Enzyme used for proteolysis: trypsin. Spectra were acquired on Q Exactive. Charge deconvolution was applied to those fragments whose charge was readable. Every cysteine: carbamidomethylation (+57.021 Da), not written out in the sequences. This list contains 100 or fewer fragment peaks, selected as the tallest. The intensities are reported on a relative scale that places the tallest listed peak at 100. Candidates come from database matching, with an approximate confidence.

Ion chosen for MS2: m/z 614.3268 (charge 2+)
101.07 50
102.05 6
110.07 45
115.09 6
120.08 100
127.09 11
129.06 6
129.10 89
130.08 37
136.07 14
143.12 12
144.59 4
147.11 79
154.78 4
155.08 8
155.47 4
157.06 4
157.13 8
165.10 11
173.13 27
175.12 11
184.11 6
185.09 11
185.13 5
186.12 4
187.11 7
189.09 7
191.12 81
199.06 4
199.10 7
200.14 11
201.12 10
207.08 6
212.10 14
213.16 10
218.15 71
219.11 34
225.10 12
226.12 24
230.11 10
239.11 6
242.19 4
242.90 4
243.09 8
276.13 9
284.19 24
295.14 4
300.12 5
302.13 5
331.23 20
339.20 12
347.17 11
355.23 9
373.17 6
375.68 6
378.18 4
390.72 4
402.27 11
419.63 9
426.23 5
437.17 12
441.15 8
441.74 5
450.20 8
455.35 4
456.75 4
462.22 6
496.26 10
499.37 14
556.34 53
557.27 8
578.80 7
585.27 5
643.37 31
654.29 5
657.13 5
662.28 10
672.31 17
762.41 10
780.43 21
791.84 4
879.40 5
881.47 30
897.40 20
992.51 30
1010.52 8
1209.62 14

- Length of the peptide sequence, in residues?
  11 amino acid residues.

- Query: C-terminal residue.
  K, that is, lysine.

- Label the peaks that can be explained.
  {"y1 +K": 147.11, "y2 +A": 218.15, "y3 +I": 331.23, "y5 +PQ": 556.34, "y6 +S": 643.37, "y7 +H": 780.43, "y7^2": 390.72, "y8 +T": 881.47, "y10^2 +FQ": 578.80, "b2 +AF": 219.11, "b3 +Q": 347.17, "b5 +TH": 585.27, "b6 +S": 672.31, "b8 +PQ": 897.40, "b9 +I": 1010.52, "y1-H2O": 129.10, "y1-NH3": 130.08, "y2-H2O": 200.14, "y2-NH3": 201.12, "y7-H2O": 762.41, "y9-NH3": 992.51, "y9-H2O^2": 496.26, "b6-H2O": 654.29, "b8-H2O": 879.40, "a2": 191.12, "internal-IA-CO": 157.13, "internal-SP": 185.09, "internal-IA": 185.13, "internal-HS-H2O": 207.08, "internal-QT-H2O": 212.10, "internal-HS": 225.10, "internal-PQ": 226.12, "internal-QT": 230.11, "internal-TH": 239.11, "internal-FQ": 276.13, "internal-PQI": 339.20, "internal-SPQI": 426.23, "internal-HSPQ": 450.20, "imm(Q)": 101.07, "imm(H)": 110.07, "imm(F)": 120.08}

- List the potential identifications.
  1) AFQTHSPQIAK (confidence 99%)

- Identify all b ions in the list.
  b2, b3, b5, b6, b8 and b9.

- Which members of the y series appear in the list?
  y1, y2, y3, y5, y6, y7, y8 and y10.

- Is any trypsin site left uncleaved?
  None.

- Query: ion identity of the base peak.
  The signal at m/z 120.08 corresponds to imm(F), namely the immonium ion of phenylalanine.